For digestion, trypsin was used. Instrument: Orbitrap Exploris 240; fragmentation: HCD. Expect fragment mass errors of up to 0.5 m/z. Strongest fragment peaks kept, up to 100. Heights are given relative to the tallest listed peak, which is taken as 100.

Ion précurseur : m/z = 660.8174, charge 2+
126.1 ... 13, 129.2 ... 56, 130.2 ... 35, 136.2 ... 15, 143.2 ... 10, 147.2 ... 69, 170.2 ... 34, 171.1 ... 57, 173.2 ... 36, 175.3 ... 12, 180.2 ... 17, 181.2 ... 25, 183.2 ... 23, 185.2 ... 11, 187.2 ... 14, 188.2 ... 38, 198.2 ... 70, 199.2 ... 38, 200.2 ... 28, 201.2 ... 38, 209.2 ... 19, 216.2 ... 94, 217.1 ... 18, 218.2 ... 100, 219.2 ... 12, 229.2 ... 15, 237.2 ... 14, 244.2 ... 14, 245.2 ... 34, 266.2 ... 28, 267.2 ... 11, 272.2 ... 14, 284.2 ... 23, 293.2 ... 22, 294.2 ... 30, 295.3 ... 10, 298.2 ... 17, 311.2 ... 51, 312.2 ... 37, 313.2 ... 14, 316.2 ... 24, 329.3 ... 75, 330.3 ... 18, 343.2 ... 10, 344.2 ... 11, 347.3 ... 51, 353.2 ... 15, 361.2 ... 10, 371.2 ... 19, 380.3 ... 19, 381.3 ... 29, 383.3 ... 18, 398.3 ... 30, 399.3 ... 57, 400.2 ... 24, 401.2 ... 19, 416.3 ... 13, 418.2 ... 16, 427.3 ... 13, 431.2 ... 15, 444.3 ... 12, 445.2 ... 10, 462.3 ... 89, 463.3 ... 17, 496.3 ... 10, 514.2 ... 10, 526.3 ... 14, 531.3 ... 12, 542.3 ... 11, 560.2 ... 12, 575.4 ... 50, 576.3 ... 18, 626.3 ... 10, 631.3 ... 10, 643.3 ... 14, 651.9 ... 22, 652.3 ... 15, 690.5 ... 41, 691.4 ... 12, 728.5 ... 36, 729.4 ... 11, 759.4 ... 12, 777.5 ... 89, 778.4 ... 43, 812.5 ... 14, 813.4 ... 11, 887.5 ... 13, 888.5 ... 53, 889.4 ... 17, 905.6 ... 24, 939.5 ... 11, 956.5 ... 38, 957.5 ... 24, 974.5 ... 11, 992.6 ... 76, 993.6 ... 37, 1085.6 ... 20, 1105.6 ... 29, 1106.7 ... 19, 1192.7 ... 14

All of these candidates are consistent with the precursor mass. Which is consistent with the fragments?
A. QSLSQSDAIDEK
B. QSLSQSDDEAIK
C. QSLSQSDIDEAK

Answer: C
Looking at matched b and y ions, we get 13 for A, 13 for B and 17 for C.

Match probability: 0.99
Annotation:
  129.2 y1-H2O
  147.2 y1
  188.2 a2
  198.2 b2-H2O
  216.2 b2
  218.2 y2
  311.2 b3-H2O
  329.3 b3
  347.3 y3
  398.3 b4-H2O
  399.3 b4-NH3
  416.3 b4
  444.3 y4-H2O or y8-H2O++
  462.3 y4
  463.3 y4 iso1
  526.3 b5-H2O
  575.4 y5
  576.3 y5 iso1
  651.9 p-H2O++
  690.5 y6
  691.4 y6 iso1
  777.5 y7
  778.4 y7 iso1
  887.5 y8-H2O
  905.6 y8
  956.5 b9-H2O
  974.5 b9
  992.6 y9
  993.6 y9 iso1
  1085.6 b10-H2O
  1105.6 y10
  1106.7 y10 iso1
  1192.7 y11